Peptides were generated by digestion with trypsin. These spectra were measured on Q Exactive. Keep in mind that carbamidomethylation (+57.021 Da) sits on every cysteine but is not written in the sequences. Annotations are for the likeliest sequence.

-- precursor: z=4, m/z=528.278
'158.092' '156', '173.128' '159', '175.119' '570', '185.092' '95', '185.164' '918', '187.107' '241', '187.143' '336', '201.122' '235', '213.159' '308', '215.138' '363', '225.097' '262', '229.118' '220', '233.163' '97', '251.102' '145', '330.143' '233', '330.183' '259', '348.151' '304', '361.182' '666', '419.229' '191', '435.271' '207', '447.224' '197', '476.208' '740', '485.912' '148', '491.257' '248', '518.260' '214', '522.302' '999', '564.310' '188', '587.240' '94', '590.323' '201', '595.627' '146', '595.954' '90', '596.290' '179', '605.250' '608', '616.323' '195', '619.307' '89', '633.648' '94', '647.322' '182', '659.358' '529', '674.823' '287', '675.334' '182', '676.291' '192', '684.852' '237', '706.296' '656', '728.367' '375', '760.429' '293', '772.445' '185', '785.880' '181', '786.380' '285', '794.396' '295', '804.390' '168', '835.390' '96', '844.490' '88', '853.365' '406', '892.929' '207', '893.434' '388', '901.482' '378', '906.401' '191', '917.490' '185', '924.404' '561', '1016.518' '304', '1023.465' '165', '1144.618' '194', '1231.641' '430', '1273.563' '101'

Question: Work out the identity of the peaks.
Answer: y1 at 175.119, y3 at 435.271, y4 at 522.302, y5 at 659.358, y5²⁺ at 330.183, y6 at 772.445, y7 at 901.482, y8 at 1016.518, y9 at 1144.618, y10 at 1231.641, y10²⁺ at 616.323, y11²⁺ at 684.852, y12²⁺ at 728.367, y12³⁺ at 485.912, y13²⁺ at 785.880, y15²⁺ at 892.929, y15³⁺ at 595.627, b2 at 213.159, y1-NH3 at 158.092, b14-NH3²⁺ at 786.380, a2 at 185.164, y15²⁺ 13C at 893.434

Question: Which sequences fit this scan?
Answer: {"LVIDVDSHSKDEIHSFIR": "99%"}

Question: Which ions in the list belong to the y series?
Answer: y1, y3, y4, y5, y6, y7, y8, y9, y10, y11, y12, y13 and y15.

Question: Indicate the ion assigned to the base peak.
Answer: m/z 522.302 is identified as y4, representing the last 4 residues (SFIR), charge 1+.

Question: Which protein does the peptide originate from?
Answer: Small ribosomal subunit protein mS25 (MEDL_35000, A0A8S3SXW2), residues 86 to 103; it is shared, with other genes numbering 1.

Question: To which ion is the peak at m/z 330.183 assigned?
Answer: Identity of m/z 330.183: y5²⁺ - the last 5 residues (HSFIR), charge 2+.